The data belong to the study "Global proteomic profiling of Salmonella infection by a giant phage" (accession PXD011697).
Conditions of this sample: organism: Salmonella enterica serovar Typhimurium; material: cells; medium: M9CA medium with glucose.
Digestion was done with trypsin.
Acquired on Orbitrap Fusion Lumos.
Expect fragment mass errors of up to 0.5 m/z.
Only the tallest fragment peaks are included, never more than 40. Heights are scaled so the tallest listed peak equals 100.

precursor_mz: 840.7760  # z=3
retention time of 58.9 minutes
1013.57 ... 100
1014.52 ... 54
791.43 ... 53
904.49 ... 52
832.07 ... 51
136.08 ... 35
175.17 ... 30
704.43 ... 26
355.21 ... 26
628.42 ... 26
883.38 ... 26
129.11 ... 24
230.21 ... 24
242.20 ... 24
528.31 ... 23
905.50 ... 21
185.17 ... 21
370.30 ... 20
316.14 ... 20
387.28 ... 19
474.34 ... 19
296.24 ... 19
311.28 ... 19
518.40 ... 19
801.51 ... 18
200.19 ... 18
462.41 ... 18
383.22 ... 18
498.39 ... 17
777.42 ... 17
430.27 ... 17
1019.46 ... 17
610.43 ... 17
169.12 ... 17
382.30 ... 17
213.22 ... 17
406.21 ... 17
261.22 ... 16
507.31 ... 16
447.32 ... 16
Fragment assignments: 175.17 is y1 +R, 430.27 is y4 +IAA, 801.51 is y8, 1013.57 is y10 +PD, 507.31 is y10^2+, 200.19 is b2 +QA, 628.42 is b6, 382.30 is b4-NH3, 610.43 is b6-H2O, 1014.52 is y10 M+1
Candidate: QAQATQPVVIQAGSQPDNSAVIAAR, very likely
PTMs: none | Chemical formula: C106H178N34O37 | Intensity explained: 31% | Backbone bonds with an ion: 6 of 24 | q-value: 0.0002